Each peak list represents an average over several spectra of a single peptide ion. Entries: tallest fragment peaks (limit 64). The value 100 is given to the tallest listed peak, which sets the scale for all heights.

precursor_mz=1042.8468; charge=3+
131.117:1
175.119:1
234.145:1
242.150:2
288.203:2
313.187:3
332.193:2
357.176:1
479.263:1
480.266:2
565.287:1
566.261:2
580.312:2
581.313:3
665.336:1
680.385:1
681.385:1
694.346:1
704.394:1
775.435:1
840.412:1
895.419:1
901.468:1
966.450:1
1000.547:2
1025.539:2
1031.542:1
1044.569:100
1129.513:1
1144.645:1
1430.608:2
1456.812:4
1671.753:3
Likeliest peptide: IQDADYATEVSN[Deamidated]M[Oxidation]SKAQIIQQAGNSVLSK
Probability correct: 0.90
Other candidates: none found
Modified residues: deamidation on N12 and oxidation on M13
Calculated mass: 3125.5187 Da
Bonds covered: 8 of 28
Order not shown by the fragments: I1-Q2, A4-K15, A16-I18, G23-L27, S28-K29
Fragment ions: 234.145 y2; 704.394 y7; 775.435 y8; 1031.542 y10; 1144.645 y11; 1456.812 y14; 242.150 b2; 357.176 b3; 901.468 y17-17^2+

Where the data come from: Taxonomy: Escherichia coli. The data were collected using HCD fragmentation.